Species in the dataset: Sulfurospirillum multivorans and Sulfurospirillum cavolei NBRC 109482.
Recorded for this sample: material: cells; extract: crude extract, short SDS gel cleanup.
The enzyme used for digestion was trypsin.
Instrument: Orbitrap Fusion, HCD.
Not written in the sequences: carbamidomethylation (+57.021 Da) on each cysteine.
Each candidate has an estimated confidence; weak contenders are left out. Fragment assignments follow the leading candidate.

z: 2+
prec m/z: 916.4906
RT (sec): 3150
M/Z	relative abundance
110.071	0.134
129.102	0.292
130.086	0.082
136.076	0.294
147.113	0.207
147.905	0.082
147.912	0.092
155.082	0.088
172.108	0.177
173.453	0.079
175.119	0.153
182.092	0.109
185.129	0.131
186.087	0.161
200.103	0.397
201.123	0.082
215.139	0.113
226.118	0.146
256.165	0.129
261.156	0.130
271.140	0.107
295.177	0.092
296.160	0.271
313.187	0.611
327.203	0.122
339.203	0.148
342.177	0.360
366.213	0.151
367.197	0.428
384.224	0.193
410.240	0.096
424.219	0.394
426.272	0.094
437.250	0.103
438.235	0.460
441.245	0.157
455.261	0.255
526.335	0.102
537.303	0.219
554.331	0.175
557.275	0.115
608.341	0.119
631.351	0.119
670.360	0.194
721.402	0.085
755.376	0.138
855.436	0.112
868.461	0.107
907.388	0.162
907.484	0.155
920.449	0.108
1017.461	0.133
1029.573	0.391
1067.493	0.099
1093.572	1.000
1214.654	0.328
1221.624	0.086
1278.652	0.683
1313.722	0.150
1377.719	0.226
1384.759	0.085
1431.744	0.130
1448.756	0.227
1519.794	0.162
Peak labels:
ion	m/z
y1-H2O	129.102
y1-NH3	130.086
immonium Y	136.076
y1	147.113
a2	172.108
b2-H2O	182.092
AI internal	185.129
GQ internal	186.087
b2	200.103
QP internal	226.118
AIA internal	256.165
y2	261.156
b3-H2O	295.177
b3-NH3	296.160
b3	313.187
AIAA internal	327.203
PQL internal	339.203
b4-H2O	366.213
b4-NH3	367.197
b4	384.224
y3	424.219
b5-H2O	437.250
b5-NH3	438.235
b5	455.261
a6	526.335
y4	537.303
b6	554.331
PQLM[Oxidation]A internal	557.275
y5	608.341
PQLM[Oxidation]AI internal	670.360
b8-H2O	721.402
y6	755.376
y7	868.461
parent-H2O++	907.484
y9-CH4SO	1029.573
y9	1093.572
y11-CH4SO	1214.654
y10	1221.624
y11	1278.652
y12-CH4SO	1313.722
y12	1377.719
y13-CH4SO	1384.759
y13	1448.756
y14	1519.794
Candidates:
1. QAIAAVGQPQLM[Oxidation]AIYNK (confidence 99%)
Mods: oxidation on M12 | Precursor error: +0.2 ppm | Explained intensity: 80% | Backbone bonds with an ion: 14 of 16 | Protein: Glutamate 5-kinase (proB, A0AA86AJR0) | Species: Sulfurospirillum multivorans | Precursor neutral mass: 1830.967 Da | Residues the ladder does not order: Q1-A2, P9-Q10